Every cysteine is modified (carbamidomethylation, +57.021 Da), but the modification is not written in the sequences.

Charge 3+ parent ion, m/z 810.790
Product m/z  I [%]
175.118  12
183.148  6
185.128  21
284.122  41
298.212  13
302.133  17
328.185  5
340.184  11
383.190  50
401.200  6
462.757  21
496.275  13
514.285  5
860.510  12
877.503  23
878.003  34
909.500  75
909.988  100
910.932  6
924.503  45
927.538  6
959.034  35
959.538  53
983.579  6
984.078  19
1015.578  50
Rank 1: EATVIVPADRLDLLPALIM(+15.99)AHR
Estimated confidence: very likely
Alternative assignments: none
Modified residues: oxidation on M19 | Elemental formula: C108H184N30O31S | Calculated mass: 2429.3465 Da | Matched intensity: 78% | Backbone bonds with an ion: 6 of 21 | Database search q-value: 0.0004 | Measured neutral mass: 2429.348 Da | Residues whose order the peaks leave open: E1-T3, P7-L14, P15-H21
Assigned peaks: 909.50: y16 2+, 959.54: y17 2+ M+1, 1015.58: y18 2+, 383.19: b4-H2O, 924.50: y8, 284.12: b3-H2O, 959.03: y17 2+, 878.00: y16-CH4SO 2+ M+1, 877.50: y16-CH4SO 2+, 185.13: AL internal, 462.76: y8 2+, 302.13: b3, 496.28: b5-H2O, 298.21: ALI internal, 175.12: y1, 860.51: y8-CH4SO, 983.58: y18-CH4SO 2+, 401.20: b4, 514.29: b5

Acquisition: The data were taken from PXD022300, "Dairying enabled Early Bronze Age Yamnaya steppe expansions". Sample conditions: organism: Homo sapiens; material: dental calculus (ancient). Protein digestion was performed with trypsin. Acquisition instrument: Q Exactive HF.